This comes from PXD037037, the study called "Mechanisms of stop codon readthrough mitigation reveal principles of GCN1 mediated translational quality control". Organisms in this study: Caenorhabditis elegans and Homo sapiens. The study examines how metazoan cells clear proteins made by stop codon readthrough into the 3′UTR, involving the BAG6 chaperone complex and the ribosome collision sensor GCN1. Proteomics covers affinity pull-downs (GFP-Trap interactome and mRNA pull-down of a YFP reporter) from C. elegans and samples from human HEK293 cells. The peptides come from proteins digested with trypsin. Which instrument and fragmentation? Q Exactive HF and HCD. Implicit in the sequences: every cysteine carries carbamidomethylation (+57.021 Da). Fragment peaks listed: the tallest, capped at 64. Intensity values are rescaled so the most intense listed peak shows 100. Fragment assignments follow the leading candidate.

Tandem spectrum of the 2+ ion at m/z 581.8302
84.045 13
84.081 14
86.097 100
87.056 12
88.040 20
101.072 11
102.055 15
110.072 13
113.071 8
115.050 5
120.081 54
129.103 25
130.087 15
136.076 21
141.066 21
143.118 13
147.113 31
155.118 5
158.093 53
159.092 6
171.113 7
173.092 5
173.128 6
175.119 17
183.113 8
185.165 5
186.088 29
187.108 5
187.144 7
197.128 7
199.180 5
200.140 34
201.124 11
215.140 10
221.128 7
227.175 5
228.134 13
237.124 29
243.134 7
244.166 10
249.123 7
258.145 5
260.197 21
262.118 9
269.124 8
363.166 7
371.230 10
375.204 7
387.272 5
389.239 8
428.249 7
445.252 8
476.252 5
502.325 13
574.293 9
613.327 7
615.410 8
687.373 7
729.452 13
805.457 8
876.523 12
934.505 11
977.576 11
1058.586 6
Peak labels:
| m/z | ion |
|---|---|
| 147.113 | y1 |
| 260.197 | y2 |
| 389.239 | y3 |
| 502.325 | y4 |
| 615.410 | y5 |
| 729.452 | y6 |
| 876.523 | y7 |
| 977.576 | y8 |
| 186.088 | b2 |
| 129.103 | y1-H2O |
| 130.087 | y1-NH3 |
| 371.230 | y3-H2O |
| 269.124 | b3-H2O |
| 87.056 | a1 |
| 158.093 | a2 |
| 173.092 | internal AT |
| 199.180 | internal LL-CO |
| 200.140 | internal NL-CO |
| 215.140 | internal LE-CO |
| 221.128 | internal TF-CO |
| 227.175 | internal LL |
| 228.134 | internal NL |
| 243.134 | internal LE |
| 249.123 | internal TF |
| 262.118 | internal FN |
| 363.166 | internal TFN |
| 375.204 | internal FNL |
| 476.252 | internal TFNL |
| 84.045 | immonium E-H2O |
| 84.081 | immonium K-NH3 |
| 86.097 | immonium L/I |
| 102.055 | immonium E |
| 120.081 | immonium F |
Potential peptides:
#1 NATFNLLELK (near certain)
PTMs: none
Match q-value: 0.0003
Protein match: Charged multivesicular body protein 7 (chmp-7, Q22718)
Protein's organism: Caenorhabditis elegans
Neutral mass: 1161.646 Da